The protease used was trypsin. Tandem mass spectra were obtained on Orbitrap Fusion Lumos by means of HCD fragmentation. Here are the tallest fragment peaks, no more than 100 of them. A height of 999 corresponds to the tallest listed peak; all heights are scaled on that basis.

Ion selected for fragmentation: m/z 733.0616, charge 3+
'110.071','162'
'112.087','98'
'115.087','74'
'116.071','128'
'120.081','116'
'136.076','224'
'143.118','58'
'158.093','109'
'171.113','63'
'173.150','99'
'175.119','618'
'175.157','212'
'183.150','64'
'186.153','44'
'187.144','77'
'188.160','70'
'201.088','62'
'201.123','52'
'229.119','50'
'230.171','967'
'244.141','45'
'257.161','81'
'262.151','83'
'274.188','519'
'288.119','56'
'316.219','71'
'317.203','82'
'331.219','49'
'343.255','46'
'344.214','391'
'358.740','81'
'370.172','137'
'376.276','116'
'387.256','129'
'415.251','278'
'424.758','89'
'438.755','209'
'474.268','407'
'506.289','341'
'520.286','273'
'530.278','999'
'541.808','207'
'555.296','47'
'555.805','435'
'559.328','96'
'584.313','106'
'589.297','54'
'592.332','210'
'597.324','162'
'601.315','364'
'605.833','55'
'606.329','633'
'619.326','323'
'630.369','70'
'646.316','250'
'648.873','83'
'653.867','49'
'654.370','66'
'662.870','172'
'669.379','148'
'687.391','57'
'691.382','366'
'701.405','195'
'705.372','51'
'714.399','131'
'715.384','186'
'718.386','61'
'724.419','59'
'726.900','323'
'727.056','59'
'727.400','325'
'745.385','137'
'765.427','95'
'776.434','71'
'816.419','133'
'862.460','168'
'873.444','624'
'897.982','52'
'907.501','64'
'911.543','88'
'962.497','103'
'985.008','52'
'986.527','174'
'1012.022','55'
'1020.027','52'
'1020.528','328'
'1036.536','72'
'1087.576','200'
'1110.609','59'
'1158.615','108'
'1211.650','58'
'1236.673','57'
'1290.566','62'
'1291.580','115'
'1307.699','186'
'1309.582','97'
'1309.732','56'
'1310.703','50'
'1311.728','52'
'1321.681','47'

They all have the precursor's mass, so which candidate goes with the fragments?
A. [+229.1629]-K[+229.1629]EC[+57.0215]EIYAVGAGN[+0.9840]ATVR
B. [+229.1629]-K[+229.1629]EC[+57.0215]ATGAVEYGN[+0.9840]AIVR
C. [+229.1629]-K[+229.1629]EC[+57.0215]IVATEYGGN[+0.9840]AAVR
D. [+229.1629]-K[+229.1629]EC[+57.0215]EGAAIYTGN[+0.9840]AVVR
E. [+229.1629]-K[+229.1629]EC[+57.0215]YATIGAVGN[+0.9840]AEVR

Option: E; peptide: [+229.1629]-K[+229.1629]EC[+57.0215]YATIGAVGN[+0.9840]AEVR. Matched b and y ions stand at 7 for A, 10 for B, 7 for C, 8 for D and 26 for E.

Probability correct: 99%
Identified fragments: [(112.09, "immonium R-NH3"), (136.08, "immonium Y"), (143.12, "internal IG-CO"), (158.09, "y1-NH3"), (171.11, "internal IG"), (175.12, "y1"), (201.09, "internal AE"), (201.12, "internal EV-CO"), (229.12, "internal EV"), (230.17, "cleaved tag"), (257.16, "y2-NH3"), (274.19, "y2"), (358.74, "b2++"), (438.76, "b3++"), (474.27, "y4"), (520.29, "b4++"), (555.81, "b5++"), (589.30, "y5"), (597.32, "b6-H2O++"), (606.33, "b6++"), (646.32, "y6"), (653.87, "b7-H2O++"), (654.37, "b7-H2O++ iso1"), (662.87, "b7++"), (691.38, "b8++"), (718.39, "b9-NH3++"), (726.90, "b9++"), (727.06, "prec-H2O+++"), (727.40, "b9++ iso1"), (745.39, "y7"), (776.43, "b10++"), (816.42, "y8"), (862.46, "b12++"), (873.44, "y9"), (897.98, "b13++"), (962.50, "b14++"), (986.53, "y10"), (1087.58, "y11"), (1110.61, "b5"), (1158.62, "y12"), (1211.65, "b6"), (1307.70, "b7-NH3"), (1321.68, "y13")]